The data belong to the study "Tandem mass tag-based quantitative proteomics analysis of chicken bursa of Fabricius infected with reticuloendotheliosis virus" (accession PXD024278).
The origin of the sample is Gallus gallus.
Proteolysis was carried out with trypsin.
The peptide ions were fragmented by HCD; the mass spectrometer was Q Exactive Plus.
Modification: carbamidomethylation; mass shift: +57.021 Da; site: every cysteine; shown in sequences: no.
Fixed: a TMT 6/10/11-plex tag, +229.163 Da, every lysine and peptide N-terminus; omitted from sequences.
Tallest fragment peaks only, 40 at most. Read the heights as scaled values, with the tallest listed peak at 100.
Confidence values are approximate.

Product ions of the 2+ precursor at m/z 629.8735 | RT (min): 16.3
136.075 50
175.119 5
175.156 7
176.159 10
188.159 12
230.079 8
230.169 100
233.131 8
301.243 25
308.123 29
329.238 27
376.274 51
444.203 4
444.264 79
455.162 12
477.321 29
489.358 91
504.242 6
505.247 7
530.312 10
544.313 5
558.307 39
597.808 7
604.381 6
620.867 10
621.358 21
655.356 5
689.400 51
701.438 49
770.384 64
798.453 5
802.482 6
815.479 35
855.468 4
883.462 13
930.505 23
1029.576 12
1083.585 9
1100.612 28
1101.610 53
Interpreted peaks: whole tag = 230.169, a1 = 301.243, b1 = 329.238, y1 = 376.274, b2 = 444.264, y2 = 489.358, a3 = 530.312, b3 = 558.307, y3 = 604.381, precursor-18^2 = 620.867, precursor-17^2 = 621.358, b4 = 655.356, y4 = 701.438, b5 = 770.384, y5-17 = 798.453, y5 = 815.479, a6 = 855.468, b6 = 883.462, y6 = 930.505
Top hit: VDNPDIK
How sure: 99%
Not ruled out: none found
Modifications: only the fixed ones
Elemental formula: C50[13C]8H97N11[15N]2O17
Intensity explained: 65%
Cleavages seen: 6 of 6
Organism: Gallus gallus
Neutral mass: 1257.732 Da
Order not fixed by the main ion series: none